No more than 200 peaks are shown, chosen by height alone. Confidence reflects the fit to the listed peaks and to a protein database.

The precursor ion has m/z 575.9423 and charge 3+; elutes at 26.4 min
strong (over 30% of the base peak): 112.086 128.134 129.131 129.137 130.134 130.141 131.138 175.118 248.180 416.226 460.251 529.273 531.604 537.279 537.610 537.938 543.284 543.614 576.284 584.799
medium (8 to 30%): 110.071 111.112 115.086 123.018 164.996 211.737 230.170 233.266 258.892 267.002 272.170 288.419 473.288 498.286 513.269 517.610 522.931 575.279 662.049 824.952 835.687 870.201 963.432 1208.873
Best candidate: not identified
Observed mass: 1724.805 Da

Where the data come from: Organism: Homo sapiens. Phosphoproteomics of three human biliary tract cancer cell lines treated briefly with the LAT1 inhibitor JPH203 versus untreated controls. Cells were treated for 15 or 30 minutes to find immediate phosphorylation signaling changes. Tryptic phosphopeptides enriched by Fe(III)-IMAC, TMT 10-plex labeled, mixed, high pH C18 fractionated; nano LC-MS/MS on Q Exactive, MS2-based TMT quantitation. Conditions of this sample: material: biliary tract cancer cells; strain: KKU-100; time: 30 min; extract: Fe(III)-IMAC phosphopeptide enrichment. Protease used: trypsin. Instrument used: Q Exactive.